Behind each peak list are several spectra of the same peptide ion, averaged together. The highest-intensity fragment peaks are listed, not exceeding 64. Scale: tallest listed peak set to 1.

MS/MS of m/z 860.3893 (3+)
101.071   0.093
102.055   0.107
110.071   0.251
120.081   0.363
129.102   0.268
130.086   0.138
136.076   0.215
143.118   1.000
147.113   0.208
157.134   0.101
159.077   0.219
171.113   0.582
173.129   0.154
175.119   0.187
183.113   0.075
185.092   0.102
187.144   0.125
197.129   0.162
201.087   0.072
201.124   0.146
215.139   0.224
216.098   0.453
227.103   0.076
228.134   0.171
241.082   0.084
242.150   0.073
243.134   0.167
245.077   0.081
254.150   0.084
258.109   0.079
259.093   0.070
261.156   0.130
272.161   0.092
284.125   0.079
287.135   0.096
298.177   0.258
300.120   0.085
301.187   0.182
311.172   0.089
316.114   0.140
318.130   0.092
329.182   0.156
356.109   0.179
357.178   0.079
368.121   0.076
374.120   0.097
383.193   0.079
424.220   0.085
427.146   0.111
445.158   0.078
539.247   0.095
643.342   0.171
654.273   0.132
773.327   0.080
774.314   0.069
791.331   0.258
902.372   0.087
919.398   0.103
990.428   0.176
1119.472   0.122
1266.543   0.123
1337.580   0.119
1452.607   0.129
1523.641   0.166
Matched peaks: Q immonium (101.071), E immonium (102.055), H immonium (110.071), F immonium (120.081), y1-H2O (129.102), y1-NH3 (130.086), Y immonium (136.076), a2 (143.118), y1 (147.113), TG internal (159.077), b2 (171.113), VT-CO internal (173.129), VT-H2O internal (183.113), EA internal (201.087), VT internal (201.124), LE-CO internal (215.139), TGG internal (216.098), GGL internal (228.134), EE-H2O internal (241.082), LE internal (243.134), ED internal (245.077), b3-H2O (254.150), ADA internal (258.109), EE internal (259.093), y2 (261.156), b3 (272.161), a4 (301.187), b4-H2O (311.172), EDA internal (316.114), b4 (329.182), EED-H2O internal (356.109), GGLE internal (357.178), HDD internal (368.121), EED internal (374.120), y3 (424.220), EEDA internal (445.158), y4 (539.247), y5 (654.273), y6-H2O (773.327), y6 (791.331), y7-NH3 (902.372), y7 (919.398), y8 (990.428), y9 (1119.472), y10 (1266.543), y11 (1337.580), y12 (1452.607), y13 (1523.641)
Candidate peptides: {"AVTGGLEEDALADAFEAQHDDYNK": "99%"}
Modifications: none; Calculated mass: 2578.1460 Da; Share of listed intensity explained: 82%; Bond coverage: 16 of 23; Protein: Methionine synthase (metH, P13009); Organism: Escherichia coli; Stretches of unproven order: A1-V2, G5-L11

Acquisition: Species of origin: Escherichia coli. Peptides were fragmented with HCD.